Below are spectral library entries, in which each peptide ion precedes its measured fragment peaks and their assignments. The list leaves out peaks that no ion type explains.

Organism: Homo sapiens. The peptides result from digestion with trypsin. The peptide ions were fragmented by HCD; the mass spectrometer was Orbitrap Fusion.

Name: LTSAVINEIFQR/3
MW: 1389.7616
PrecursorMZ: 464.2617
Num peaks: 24
102.055 14 imm. E
120.081 23 imm. F
175.119 40 y1
187.144 17 a2
215.139 10 b2
242.113 11 int(TSA-H2O)
244.093 11 int(NE)
258.145 13 int(SAV)
260.124 8 int(TSA)
276.134 8 int(FQ)
284.160 9 b3-H2O
286.151 11 y2-NH3
303.177 16 y2
355.198 13 b4-H2O
359.192 13 int(TSAV)
373.209 10 b4
433.218 11 y3-NH3
450.246 100 y3
454.267 12 b5-H2O
472.276 10 b5
563.330 39 y4
692.373 22 y5
806.416 35 y6
919.500 13 y7
Match confidence: confident

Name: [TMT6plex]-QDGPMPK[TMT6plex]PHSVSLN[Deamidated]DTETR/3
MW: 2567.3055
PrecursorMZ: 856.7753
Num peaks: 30
175.119 22 y1
230.170 54 whole tag
276.166 71 y2
358.228 21 b1
473.256 100 b2
506.257 75 y4
530.277 15 b3
606.845 94 b7 2+
621.285 54 y5
723.901 32 b9 2+
730.376 19 a5
758.367 37 b5
767.413 12 b10 2+
767.917 13 b10 2+ 13C
816.949 15 b11 2+
850.772 28 p-H2O 3+
851.107 56 p-NH3 3+
905.980 57 y14 2+
936.426 28 y8
974.522 38 b14 2+
1020.026 13 y16 2+
1032.038 47 b15 2+
1035.497 19 y9
1048.536 93 y17 2+
1106.051 18 y18 2+
1122.528 44 y10
1147.078 31 b17 2+
1212.685 14 b7
1259.591 14 y11
1356.639 83 y12
Match confidence: confident

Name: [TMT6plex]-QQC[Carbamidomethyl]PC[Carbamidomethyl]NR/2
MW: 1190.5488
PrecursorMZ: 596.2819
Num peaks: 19
112.086 12 imm. R-NH3
175.119 46 y1
230.170 52 whole tag
272.134 13 y2-NH3
289.162 12 y2
330.233 25 a1
358.229 55 b1
486.287 48 b2
529.220 43 y4-NH3
546.246 36 y4
587.274 25 p-H2O 2+
587.767 62 p-NH3 2+
618.323 31 a3
646.318 100 b3
706.276 28 y5
817.309 10 y6-NH3
834.334 40 y6
903.404 28 b5
1017.445 26 b6
Match confidence: confident

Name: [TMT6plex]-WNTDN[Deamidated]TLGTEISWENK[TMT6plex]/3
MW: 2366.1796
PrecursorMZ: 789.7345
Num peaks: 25
102.055 9 imm. E
159.092 38 imm. W
230.170 55 whole tag
231.097 9 int(TE)
246.123 12 int(SW-CO)
274.118 11 int(SW)
376.275 42 y1
490.319 83 y2
530.293 9 b2
601.351 12 y3-H2O
619.361 100 y3
746.366 46 b4
805.440 62 y4
861.394 47 b5
874.459 11 y5-H2O
892.472 94 y5
944.432 27 b6-H2O
962.443 76 b6
1005.562 21 y6
1075.524 37 b7
1132.546 16 b8
1215.585 16 b9-H2O
1233.594 10 b9
1362.637 38 b10
1544.755 13 b12-H2O
Match confidence: confident